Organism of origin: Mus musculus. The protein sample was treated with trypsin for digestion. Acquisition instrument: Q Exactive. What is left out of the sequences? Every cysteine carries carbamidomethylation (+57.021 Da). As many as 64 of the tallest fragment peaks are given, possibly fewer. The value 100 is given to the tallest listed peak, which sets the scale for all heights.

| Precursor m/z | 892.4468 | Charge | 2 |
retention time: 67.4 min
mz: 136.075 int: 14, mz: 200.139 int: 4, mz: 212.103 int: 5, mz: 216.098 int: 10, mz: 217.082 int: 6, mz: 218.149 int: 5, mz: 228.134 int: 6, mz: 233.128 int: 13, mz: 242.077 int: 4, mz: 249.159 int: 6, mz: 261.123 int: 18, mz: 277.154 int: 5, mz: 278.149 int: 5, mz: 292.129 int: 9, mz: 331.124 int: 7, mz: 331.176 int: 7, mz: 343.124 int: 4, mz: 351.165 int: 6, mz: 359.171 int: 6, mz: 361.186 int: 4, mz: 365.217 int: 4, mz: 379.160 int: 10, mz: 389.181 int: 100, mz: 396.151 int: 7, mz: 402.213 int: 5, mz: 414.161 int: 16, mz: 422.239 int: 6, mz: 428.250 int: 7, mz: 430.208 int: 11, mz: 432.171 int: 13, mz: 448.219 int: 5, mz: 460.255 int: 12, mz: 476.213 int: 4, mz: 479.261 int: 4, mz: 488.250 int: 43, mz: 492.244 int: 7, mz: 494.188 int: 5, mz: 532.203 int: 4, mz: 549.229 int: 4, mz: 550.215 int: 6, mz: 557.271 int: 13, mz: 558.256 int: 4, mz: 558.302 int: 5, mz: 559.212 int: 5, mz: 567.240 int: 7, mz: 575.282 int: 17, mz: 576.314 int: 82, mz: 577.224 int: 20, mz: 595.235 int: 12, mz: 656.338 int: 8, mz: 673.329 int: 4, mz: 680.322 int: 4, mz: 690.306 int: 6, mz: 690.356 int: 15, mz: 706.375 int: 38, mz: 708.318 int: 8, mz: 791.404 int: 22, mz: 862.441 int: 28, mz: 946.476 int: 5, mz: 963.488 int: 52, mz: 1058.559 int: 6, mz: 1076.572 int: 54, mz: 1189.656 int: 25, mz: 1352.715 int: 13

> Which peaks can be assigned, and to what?
ion	m/z
y2 +AK	218.149
y3 +F	365.217
y4 +G	422.239
y5 +G	479.261
y6 +P	576.314
y7 +N	690.356
y8 +T	791.404
y9 +A	862.441
y10 +T	963.488
y11 +L	1076.572
y12 +I	1189.656
y13 +Y	1352.715
b2 +TD	217.082
b5 +SGA	432.171
b6 +Y	595.235
b7 +I	708.318
y2-18	200.139
y7-17	673.329
y11-18	1058.559
b4-18	343.124
b5-18	414.161
b6-18	577.224
b7-18	690.306
a6	567.240
a7	680.322
internal-NP	212.103
internal-TN	216.098
internal-YI-28	249.159
internal-YI	277.154
internal-GAY	292.129
internal-DSGA	331.124
internal-PGGF	359.171
internal-SGAY	379.160
internal-PGGFA	430.208
immonium Y	136.075

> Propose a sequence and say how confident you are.
TDSGAYILTATNPGGFAK
Conf.: 99%

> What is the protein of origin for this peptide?
Titin (Ttn, A2ASS6), residues 23316 to 23333.

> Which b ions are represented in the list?
b2, b5, b6 and b7.

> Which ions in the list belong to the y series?
y2, y3, y4, y5, y6, y7, y8, y9, y10, y11, y12 and y13.

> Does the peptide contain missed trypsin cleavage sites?
Missed cleavages: none.